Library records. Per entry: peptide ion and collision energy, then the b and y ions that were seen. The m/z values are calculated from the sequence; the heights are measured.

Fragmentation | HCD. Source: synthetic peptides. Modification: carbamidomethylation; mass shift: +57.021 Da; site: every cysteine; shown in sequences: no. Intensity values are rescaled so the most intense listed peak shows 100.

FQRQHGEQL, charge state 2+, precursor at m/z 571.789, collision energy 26
m/z:260.1605 ab:13 id:y2
m/z:276.1343 ab:4 id:b2
m/z:377.6908 ab:6 id:b6++
m/z:432.2354 ab:5 id:b3
m/z:442.2121 ab:28 id:b7++
m/z:446.2245 ab:5 id:y4
m/z:498.2545 ab:8 id:y8++
m/z:506.2414 ab:100 id:b8++
m/z:560.2939 ab:10 id:b4
m/z:583.2834 ab:7 id:y5
m/z:697.3528 ab:33 id:b5
m/z:754.3743 ab:8 id:b6
m/z:867.4431 ab:10 id:y7
m/z:883.4169 ab:26 id:b7

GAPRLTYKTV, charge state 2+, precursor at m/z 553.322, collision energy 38
m/z:118.0863 ab:14 id:y1
m/z:129.0659 ab:12 id:b2
m/z:219.1339 ab:56 id:y2
m/z:226.1186 ab:1 id:b3
m/z:298.6794 ab:1 id:b6++
m/z:347.2289 ab:6 id:y3
m/z:382.2197 ab:18 id:b4
m/z:444.2585 ab:2 id:b8++
m/z:494.7823 ab:43 id:b9++
m/z:596.3515 ab:35 id:b6
m/z:759.4148 ab:79 id:b7
m/z:880.5251 ab:1 id:y7
m/z:887.5098 ab:100 id:b8
m/z:977.5778 ab:7 id:y8
m/z:988.5574 ab:2 id:b9

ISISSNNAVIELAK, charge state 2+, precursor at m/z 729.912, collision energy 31
m/z:147.1128 ab:16 id:y1
m/z:201.1234 ab:100 id:b2
m/z:218.1499 ab:12 id:y2
m/z:314.2074 ab:4 id:b3
m/z:331.2340 ab:10 id:y3
m/z:401.2395 ab:5 id:b4
m/z:460.2766 ab:18 id:y4
m/z:573.3607 ab:22 id:y5
m/z:602.3144 ab:3 id:b6
m/z:629.8537 ab:5 id:y12++
m/z:672.4291 ab:14 id:y6
m/z:716.3574 ab:4 id:b7
m/z:743.4662 ab:16 id:y7
m/z:857.5091 ab:13 id:y8
m/z:971.5520 ab:20 id:y9
m/z:1058.5841 ab:29 id:y10
m/z:1128.5895 ab:7 id:b11
m/z:1145.6161 ab:59 id:y11
m/z:1258.7002 ab:11 id:y12
m/z:1345.7322 ab:10 id:y13

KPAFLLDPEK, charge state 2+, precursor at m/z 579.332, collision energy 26
m/z:147.1128 ab:18 id:y1
m/z:226.1550 ab:9 id:b2
m/z:276.1554 ab:3 id:y2
m/z:297.1921 ab:2 id:b3
m/z:373.2082 ab:100 id:y3
m/z:431.2395 ab:1 id:y7++
m/z:441.7578 ab:1 id:b8++
m/z:444.2605 ab:3 id:b4
m/z:466.7580 ab:2 id:y8++
m/z:488.2351 ab:4 id:y4
m/z:515.2844 ab:23 id:y9++
m/z:601.3192 ab:4 id:y5
m/z:670.4286 ab:3 id:b6
m/z:714.4033 ab:5 id:y6
m/z:785.4556 ab:54 id:b7
m/z:861.4716 ab:6 id:y7
m/z:932.5088 ab:11 id:y8
m/z:1011.5510 ab:6 id:b9
m/z:1029.5615 ab:23 id:y9

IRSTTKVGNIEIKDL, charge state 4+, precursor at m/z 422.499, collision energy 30
m/z:132.1019 ab:38 id:y1
m/z:244.6576 ab:4 id:y4++
m/z:270.1924 ab:6 id:b2
m/z:365.7209 ab:10 id:y6++
m/z:375.2238 ab:67 id:y3
m/z:393.7452 ab:10 id:b7++
m/z:422.2560 ab:100 id:b8++
m/z:458.2722 ab:11 id:b4
m/z:479.2774 ab:72 id:b9++
m/z:488.3079 ab:68 id:y4
m/z:519.2983 ab:14 id:b14+++
m/z:535.8195 ab:29 id:b10++
m/z:559.3198 ab:72 id:b5
m/z:600.3408 ab:14 id:b11++
m/z:617.3505 ab:21 id:y5
m/z:687.4148 ab:15 id:b6
m/z:730.4345 ab:67 id:y6
m/z:786.4832 ab:5 id:b7

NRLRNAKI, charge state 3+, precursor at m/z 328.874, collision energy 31
m/z:132.1019 ab:32 id:y1
m/z:260.1969 ab:3 id:y2
m/z:270.6719 ab:54 id:b4++
m/z:271.1513 ab:14 id:b2
m/z:327.6934 ab:100 id:b5++
m/z:363.2119 ab:58 id:b6++
m/z:384.2354 ab:12 id:b3
m/z:427.2594 ab:67 id:b7++
m/z:540.3365 ab:3 id:b4
m/z:601.3780 ab:7 id:y5
m/z:654.3794 ab:6 id:b5
m/z:725.4165 ab:8 id:b6